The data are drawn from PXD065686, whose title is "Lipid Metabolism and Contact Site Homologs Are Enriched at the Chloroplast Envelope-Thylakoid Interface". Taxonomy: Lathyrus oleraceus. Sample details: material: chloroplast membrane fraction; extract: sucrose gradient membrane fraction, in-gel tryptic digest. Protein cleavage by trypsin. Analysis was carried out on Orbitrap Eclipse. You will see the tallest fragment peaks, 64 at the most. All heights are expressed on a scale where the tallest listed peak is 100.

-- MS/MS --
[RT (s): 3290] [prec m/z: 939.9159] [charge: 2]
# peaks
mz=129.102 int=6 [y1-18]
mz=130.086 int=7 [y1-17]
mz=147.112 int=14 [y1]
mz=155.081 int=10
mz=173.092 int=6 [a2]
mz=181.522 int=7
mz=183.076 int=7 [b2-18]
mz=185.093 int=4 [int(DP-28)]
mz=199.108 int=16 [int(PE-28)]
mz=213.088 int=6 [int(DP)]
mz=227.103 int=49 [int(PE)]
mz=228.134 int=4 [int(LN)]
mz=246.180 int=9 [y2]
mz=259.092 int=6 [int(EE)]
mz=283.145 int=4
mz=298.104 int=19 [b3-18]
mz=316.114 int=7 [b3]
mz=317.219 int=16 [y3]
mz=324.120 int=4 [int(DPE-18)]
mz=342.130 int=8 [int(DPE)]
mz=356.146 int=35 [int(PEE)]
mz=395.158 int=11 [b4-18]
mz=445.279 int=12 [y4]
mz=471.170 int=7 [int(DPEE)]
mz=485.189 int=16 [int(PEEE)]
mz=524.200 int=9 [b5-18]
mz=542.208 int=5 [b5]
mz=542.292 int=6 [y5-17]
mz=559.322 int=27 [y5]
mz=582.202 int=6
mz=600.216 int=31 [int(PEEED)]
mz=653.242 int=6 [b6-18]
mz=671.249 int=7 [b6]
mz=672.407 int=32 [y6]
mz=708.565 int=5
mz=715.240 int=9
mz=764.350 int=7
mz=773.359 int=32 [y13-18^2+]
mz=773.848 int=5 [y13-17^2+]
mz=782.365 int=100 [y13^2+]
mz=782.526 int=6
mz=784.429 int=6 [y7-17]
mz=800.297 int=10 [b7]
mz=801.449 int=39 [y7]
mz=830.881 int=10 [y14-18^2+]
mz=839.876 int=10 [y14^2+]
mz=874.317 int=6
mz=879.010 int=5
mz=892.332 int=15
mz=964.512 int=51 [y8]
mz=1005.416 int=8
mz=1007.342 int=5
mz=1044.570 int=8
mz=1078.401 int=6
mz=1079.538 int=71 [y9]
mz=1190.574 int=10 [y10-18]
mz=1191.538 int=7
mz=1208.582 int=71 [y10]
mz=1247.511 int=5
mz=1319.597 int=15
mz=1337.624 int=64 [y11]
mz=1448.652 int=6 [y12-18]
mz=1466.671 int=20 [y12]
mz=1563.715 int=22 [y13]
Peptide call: EADPEEEDYELNQAVK, firm, 99%
Molecular formula: C79H119N19O34; Error: +0.3 ppm; Bonds covered: 14 of 15; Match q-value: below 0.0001; Source protein: K(+) efflux antiporter 3 (KIW84_072687, A0A9D4VLY1); Precursor neutral mass: 1877.817 Da